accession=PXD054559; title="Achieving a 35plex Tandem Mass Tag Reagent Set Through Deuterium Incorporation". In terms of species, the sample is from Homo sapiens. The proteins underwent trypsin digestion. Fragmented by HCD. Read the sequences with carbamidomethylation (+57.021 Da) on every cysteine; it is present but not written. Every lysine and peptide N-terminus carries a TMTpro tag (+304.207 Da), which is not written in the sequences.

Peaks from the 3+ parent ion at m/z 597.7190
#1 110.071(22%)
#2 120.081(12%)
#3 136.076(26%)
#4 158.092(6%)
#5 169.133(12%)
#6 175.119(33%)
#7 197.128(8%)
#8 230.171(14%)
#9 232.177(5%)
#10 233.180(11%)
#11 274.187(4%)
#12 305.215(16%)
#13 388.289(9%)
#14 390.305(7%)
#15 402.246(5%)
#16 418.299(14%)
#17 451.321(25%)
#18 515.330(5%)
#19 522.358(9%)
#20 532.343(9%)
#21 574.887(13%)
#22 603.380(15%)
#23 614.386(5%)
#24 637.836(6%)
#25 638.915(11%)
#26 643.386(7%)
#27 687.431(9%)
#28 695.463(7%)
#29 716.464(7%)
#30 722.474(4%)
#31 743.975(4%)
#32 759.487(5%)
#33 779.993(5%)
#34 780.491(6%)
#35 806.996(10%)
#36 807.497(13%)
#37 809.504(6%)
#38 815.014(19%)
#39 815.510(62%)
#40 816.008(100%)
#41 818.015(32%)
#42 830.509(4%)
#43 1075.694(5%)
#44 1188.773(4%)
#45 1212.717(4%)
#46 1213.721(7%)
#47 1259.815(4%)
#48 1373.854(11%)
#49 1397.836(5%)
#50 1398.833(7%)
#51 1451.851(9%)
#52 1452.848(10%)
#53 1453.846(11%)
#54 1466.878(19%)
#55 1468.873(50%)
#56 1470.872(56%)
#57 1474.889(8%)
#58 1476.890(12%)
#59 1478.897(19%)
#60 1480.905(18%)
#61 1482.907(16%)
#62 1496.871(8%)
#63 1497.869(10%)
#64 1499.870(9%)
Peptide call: INALKQLQVR
Estimated probability: 0.99
Mods: only the fixed ones
Molecular formula: C68[13C]14H145N19[15N]4O20
Theoretical neutral mass: 1790.1387 Da
Error: -2.0 ppm
Share of listed intensity explained: 22%
Backbone bonds with an ion: 9 of 9
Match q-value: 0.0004
Protein match: Nucleosome assembly protein 1-like 4 (NAP1L4, Q99733)
Protein positions: 67-76
Species: Homo sapiens
Observed mass: 1790.135 Da
Order not fixed by the main ion series: none
Identified fragments: y1 175.119, y2 274.187, y3 402.246, y4 515.330, y5 643.386, y6 1075.694, y7 1188.773, y8 1259.815, y9 1373.854, y9^2+ 687.431, b1 418.299, b2 532.343, b3 603.380, b4 716.464, b5^2+ 574.887, b6^2+ 638.915, b7^2+ 695.463, b8^2+ 759.487, y1-NH3 158.092, a1 390.305, cleaved tag 305.215